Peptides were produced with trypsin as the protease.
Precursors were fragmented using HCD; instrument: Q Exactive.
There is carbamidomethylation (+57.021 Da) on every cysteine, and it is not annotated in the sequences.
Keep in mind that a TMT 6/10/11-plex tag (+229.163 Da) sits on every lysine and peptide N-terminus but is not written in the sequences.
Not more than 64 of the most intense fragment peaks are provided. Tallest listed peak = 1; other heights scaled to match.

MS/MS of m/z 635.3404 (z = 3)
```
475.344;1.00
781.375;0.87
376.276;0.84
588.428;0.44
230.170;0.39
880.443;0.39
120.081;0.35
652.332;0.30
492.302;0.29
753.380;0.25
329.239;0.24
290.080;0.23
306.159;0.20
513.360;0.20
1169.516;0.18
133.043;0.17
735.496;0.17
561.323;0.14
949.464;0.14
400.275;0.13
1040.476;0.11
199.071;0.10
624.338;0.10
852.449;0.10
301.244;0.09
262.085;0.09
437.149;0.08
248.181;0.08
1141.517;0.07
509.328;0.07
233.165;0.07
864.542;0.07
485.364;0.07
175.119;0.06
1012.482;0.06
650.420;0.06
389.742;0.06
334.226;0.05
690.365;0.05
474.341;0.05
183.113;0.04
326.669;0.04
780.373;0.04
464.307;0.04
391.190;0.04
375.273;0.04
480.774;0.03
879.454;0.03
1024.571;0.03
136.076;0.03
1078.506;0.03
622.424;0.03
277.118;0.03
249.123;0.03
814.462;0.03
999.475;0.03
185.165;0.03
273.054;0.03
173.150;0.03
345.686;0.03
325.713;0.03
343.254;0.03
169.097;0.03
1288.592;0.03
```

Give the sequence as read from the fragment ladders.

The precursor m/z of 635.3404 at charge 3+ translates to a neutral mass of 1902.999 Da.

y fragments, read from the C-terminus, starting with one water and one proton (19.018):
y1 376.276: +357.258 = K(+229.16)
y2 475.344: +99.068 = V
y3 588.428: +113.084 = L/I
y4 735.496: +147.068 = F
y5 864.542: +129.046 = E
y6 1024.571: +160.029 = C(+57.02)
How far from the last y ion to MH+? 879.44 = a gap that this step does not resolve

b ladder, starting at 1.007 for a proton, read from the N-terminus:
b1 329.239: +328.232 = V with the terminal +229.16
b2 492.302: +163.063 = Y
b3 652.332: +160.030 = C(+57.02)
b4 781.375: +129.043 = E
b5 880.443: +99.068 = V
b6 1040.476: +160.033 = C(+57.02)
b7 1169.516: +129.040 = E

Peptide: VYCEVCEFLVK | calculated mass: 1902.999 Da. The steps do not tell L from I, so the letters chosen there are not shown by the ladders.

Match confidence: 99%
Annotated peaks:
- 120.081: immonium F
- 133.043: immonium C(cam)
- 136.076: immonium Y
- 230.170: intact tag
- 249.123: EF-28 internal
- 262.085: CE-28 internal
- 277.118: EF internal
- 290.080: CE internal
- 301.244: a(1)
- 329.239: b(1)
- 376.276: y(1)
- 437.149: CEF internal
- 464.307: a(2)
- 475.344: y(2)
- 492.302: b(2)
- 588.428: y(3)
- 624.338: a(3)
- 652.332: b(3)
- 735.496: y(4)
- 753.380: a(4)
- 781.375: b(4)
- 852.449: a(5)
- 864.542: y(5)
- 880.443: b(5)
- 1012.482: a(6)
- 1024.571: y(6)
- 1040.476: b(6)
- 1141.517: a(7)
- 1169.516: b(7)